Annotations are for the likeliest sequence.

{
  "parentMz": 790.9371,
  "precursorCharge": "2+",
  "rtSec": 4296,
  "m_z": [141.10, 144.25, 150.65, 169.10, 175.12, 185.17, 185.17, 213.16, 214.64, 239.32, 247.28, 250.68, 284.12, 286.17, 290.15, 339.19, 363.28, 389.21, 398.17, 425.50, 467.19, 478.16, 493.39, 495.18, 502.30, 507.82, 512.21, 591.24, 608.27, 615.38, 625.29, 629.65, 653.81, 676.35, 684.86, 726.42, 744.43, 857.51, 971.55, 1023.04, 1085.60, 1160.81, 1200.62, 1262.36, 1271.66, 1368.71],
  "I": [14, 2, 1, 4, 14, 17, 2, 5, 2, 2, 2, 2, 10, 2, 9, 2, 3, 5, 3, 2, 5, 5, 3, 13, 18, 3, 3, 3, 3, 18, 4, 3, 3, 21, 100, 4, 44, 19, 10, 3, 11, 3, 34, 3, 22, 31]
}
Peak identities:
- y1+ +R, 175.12
- y2+ +D, 290.15
- y3+ +V, 389.21
- y4+ +L, 502.30
- y5+ +I, 615.38
- y6+ +E, 744.43
- y7+ +I, 857.51
- y8+ +N, 971.55
- y9+ +N, 1085.60
- y10+ +D, 1200.62
- y11+ +A, 1271.66
- y12+ +P, 1368.71
- y12++, 684.86
- b2+ +IV, 213.16
- y6-H2O+, 726.42
- y12-NH3++, 676.35
- a2+, 185.17
- internal PA-CO, 141.10
- internal PA, 169.10
- internal PAD, 284.12
- internal PADN, 398.17
- internal PADNN, 512.21
- internal PADNNI, 625.29
Leading candidate: IVPADNNIEILVDR, almost certain
Modifications: none | Error: +1.7 ppm | Bond coverage: 12 of 13 | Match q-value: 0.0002 | From protein: CARDB domain-containing protein (THSYN_09635, A0A2K8UGR2) | Protein positions: 198-211 | Species: Candidatus Thiodictyon | Observed mass: 1579.860 Da

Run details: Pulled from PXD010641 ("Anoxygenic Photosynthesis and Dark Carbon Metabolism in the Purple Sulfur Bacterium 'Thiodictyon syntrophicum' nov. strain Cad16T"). Sample organism: Candidatus Thiodictyon syntrophicum str. Cad16. Experimental condition: strain: Cad16T; genome: GCA_002813775.1; material: cells from in situ dialysis bag culture; medium: autotrophic Pfennig's medium II; setting: Lake Cadagno chemocline, in situ. Protease: trypsin. Acquired on Q Exactive with HCD.